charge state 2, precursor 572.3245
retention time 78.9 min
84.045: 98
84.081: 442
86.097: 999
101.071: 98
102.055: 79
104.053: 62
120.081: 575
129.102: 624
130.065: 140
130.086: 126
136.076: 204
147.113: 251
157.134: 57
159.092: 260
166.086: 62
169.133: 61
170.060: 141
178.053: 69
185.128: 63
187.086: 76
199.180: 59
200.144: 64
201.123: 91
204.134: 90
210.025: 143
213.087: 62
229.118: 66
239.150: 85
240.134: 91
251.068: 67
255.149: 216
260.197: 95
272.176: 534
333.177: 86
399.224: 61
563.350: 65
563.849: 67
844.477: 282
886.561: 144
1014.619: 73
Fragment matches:
y1 +K 147.113
y2 +G 204.134
y3 +E 333.177
y8 844.477
y1-H2O 129.102
y1-NH3 130.086
a2 272.176
IGLD internal 399.224
Imm-E-H2O 84.045
Imm-K-NH3 84.081
Imm-L/I 86.097
Imm-E 102.055
Imm-W 159.092
Putative peptide: WIGLDLIEGK (strong)
Mods: none
Explained intensity: 57%
Cleavages seen: 4 of 9
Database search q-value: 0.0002
Source protein: T-complex protein 1 subunit alpha (PLOB_00011627, A0ABN8QZX6)
Location: 498-507
Species: Porites lobata
Measured neutral mass: 1142.634 Da
Order not fixed by the main ion series: W1-I2, G3-I7

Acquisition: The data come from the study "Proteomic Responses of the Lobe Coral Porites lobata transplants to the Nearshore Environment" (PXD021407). The sample is from Porites lobata. Experimental condition: material: coral fragment; extract: host S9 post-mitochondrial protein fraction, tryptic digest. The proteins had been digested by trypsin. The mass spectrometer used was Q Exactive, with HCD as the fragmentation method.